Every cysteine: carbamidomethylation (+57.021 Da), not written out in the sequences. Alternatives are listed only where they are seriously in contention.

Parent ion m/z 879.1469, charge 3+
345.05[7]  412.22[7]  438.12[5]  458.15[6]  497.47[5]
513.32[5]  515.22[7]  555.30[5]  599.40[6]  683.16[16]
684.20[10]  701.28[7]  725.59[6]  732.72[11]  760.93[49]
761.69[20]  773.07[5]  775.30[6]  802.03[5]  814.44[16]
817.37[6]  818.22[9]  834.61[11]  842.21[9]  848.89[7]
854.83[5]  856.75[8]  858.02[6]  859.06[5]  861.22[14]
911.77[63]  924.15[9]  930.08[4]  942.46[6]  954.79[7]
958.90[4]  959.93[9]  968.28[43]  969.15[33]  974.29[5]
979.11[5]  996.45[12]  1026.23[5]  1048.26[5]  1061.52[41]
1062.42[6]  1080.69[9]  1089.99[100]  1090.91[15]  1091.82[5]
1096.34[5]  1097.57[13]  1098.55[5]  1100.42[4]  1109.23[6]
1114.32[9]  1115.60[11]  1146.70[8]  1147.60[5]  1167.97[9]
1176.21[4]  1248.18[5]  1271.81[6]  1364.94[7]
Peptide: SADAIGWLTSLGVPLTVLSQLGGHSR - 90%
Modified residues: none
Theoretical neutral mass: 2634.4129 Da
Share of listed intensity explained: 59%
Cleavages seen: 9 of 25
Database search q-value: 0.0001
Precursor neutral mass: 2634.419 Da
Residues whose order the peaks leave open: S1-A4, S10-L11, G12-V13, P14-L21, G22-R26
Fragment assignments:
| m/z | ion |
|---|---|
| 345.05 | b4 |
| 438.12 | y4-H2O |
| 458.15 | b5 |
| 513.32 | y5 |
| 515.22 | b6 |
| 683.16 | y13²⁺ |
| 701.28 | b7 |
| 732.72 | y14²⁺ or b15-H2O²⁺ |
| 760.93 | y15²⁺ |
| 814.44 | b8 |
| 861.22 | y17²⁺ |
| 911.77 | y18²⁺ |
| 968.28 | y19²⁺ |
| 996.45 | b20-H2O²⁺ |
| 1061.52 | y20²⁺ |
| 1080.69 | y21-H2O²⁺ |
| 1089.99 | y21²⁺ |
| 1097.57 | b11-H2O |
| 1098.55 | b11-H2O M+1 |
| 1115.60 | b11 |
| 1271.81 | b13 |
| 1364.94 | y13 |

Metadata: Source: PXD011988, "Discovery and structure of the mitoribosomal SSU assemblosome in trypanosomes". Species of origin: Trypanosoma brucei brucei TREU927. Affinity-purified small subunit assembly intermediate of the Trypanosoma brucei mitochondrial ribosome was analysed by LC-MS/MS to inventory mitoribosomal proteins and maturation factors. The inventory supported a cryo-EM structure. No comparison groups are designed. Recorded for this sample: strain: TREU927; material: affinity-purified mitoribosomal small subunit assembly intermediate. The protein sample was treated with trypsin for digestion. Note that the instrument was LTQ Orbitrap Elite. Fragment masses are of low resolution, good to about 0.5 m/z.